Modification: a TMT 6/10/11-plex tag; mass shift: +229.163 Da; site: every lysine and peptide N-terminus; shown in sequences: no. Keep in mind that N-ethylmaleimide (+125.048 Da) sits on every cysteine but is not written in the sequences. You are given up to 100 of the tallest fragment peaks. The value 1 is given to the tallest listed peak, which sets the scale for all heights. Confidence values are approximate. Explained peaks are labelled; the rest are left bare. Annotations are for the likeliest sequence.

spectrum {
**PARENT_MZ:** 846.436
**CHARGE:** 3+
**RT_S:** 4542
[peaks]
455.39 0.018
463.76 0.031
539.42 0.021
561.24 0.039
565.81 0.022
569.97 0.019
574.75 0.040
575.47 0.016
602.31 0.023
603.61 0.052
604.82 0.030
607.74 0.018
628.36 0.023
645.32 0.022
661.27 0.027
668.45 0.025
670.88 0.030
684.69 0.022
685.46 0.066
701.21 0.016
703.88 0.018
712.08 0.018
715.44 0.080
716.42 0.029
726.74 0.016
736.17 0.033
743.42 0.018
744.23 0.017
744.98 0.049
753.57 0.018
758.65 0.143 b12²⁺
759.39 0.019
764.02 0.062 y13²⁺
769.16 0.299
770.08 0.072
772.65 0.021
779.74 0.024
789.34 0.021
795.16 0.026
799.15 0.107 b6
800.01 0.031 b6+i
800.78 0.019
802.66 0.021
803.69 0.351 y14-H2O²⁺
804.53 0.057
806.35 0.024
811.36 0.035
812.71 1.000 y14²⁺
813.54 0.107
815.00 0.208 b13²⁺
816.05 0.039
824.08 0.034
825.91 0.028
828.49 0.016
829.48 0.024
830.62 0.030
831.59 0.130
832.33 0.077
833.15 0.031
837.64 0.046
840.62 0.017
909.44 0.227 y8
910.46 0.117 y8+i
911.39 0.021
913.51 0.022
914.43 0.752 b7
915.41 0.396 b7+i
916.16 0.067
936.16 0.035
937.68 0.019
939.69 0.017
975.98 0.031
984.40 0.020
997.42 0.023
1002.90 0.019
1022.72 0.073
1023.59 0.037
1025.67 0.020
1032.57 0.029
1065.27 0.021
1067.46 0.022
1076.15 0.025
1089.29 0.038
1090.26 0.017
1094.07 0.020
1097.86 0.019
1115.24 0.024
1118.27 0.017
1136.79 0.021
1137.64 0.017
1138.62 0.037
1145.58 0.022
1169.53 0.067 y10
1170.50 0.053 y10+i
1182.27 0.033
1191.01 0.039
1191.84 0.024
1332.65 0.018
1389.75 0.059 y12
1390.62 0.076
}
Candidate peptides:
- IAQAGEDPHGYFLPGQFAFSR - confident
Modified residues: only the fixed ones | Elemental formula: C115[13C]4H170N29[15N]O32 | Theoretical neutral mass: 2536.2702 Da | Explained intensity: 54% | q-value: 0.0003 | Source protein: Retinoic acid receptor responder protein 2 (Rarres2, Q9DD06) | Protein positions: 137-157 | Protein's organism: Mus musculus | Measured neutral mass: 2536.286 Da

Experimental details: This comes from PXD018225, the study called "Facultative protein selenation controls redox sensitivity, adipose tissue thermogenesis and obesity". The biological source of the sample is Mus musculus. Protein digestion was performed with trypsin. Acquisition: CID on LTQ Orbitrap Velos. Fragment tolerance: 0.5 m/z.